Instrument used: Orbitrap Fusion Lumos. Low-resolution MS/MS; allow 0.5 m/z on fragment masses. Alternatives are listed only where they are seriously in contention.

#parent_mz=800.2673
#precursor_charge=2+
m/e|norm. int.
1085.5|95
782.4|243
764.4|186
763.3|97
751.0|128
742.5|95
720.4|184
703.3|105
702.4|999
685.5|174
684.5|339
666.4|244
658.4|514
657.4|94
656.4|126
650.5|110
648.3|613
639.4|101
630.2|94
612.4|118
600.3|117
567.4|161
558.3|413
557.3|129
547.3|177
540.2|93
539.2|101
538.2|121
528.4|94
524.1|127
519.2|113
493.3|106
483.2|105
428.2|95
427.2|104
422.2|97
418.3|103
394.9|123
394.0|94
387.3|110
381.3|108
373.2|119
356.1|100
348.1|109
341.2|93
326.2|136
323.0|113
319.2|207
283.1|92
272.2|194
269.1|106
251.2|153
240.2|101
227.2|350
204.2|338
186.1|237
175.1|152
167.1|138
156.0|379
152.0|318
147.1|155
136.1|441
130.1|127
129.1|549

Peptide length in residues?
Its length is 14 residues.

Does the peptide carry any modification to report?
Yes, it is modified: phosphorylation on T3 and phosphorylation on S7.

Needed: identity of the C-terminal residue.
K (lysine).

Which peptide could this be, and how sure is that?
KGT(+79.97)GDCS(+79.97)DEEVDGK
Confidence: 99%

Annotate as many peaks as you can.
ion	m/z
y_1-H2O	129.1
y_2	204.2
b_2	186.1
y_3	319.2
y_5	547.3
y_1	147.1
b_4-H3PO4	326.2
b_3-H3PO4	269.1
y_4	418.3
b_5	539.2

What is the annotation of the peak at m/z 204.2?
The signal at m/z 204.2 is annotated y_2: the last 2 residues (GK), charge 1+.